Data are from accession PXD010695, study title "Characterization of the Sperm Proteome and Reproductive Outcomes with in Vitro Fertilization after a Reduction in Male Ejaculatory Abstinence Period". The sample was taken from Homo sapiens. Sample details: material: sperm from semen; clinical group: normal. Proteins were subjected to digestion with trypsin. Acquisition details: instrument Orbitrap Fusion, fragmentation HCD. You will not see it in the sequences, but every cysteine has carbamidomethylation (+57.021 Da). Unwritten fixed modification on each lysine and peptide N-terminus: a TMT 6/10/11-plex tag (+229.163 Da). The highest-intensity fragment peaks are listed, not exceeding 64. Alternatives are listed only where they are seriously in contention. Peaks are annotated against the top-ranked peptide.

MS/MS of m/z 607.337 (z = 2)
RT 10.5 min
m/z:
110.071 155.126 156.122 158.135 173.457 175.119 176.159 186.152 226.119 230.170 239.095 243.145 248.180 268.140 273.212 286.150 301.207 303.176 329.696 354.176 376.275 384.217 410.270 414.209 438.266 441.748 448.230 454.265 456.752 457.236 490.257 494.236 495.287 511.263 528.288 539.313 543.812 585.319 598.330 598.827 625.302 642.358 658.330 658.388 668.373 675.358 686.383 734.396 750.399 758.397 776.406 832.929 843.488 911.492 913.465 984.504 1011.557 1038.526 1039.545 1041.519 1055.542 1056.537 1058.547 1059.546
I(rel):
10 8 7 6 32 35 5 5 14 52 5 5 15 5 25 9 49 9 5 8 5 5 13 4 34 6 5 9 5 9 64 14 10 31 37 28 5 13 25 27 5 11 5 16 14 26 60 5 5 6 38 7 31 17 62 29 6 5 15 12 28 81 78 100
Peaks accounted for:
y1	175.119
y2	303.176
y4	528.288
y5	675.358
y6	776.406
y7	913.465
y7++	457.236
b1	301.207
b2	438.266
b3	539.313
b4	686.383
b6	911.492
b7	1039.545
y2-NH3	286.150
y3-NH3	414.209
y4-NH3	511.263
y5-NH3	658.330
y6-H2O	758.397
y7-H2O++	448.230
b4-H2O	668.373
a1	273.212
a2	410.270
a4	658.388
a7	1011.557
prec-H2O++	598.330
prec-NH3++	598.827
int(PQ)	226.119
int(PQQ)	354.176
H immonium	110.071
intact tag	230.170
Likeliest peptide: AHTFPQQR - secure, 99%
Modifications: only the fixed ones
Monoisotopic mass: 1212.6566 Da
Backbone bonds with an ion: 6 of 7
Source protein: Testis anion transporter 1 (SLC26A8, Q96RN1)
Location: 920-927
Taxon: Homo sapiens
Precursor neutral mass: 1212.659 Da
Residues the ladder does not order: P5-Q6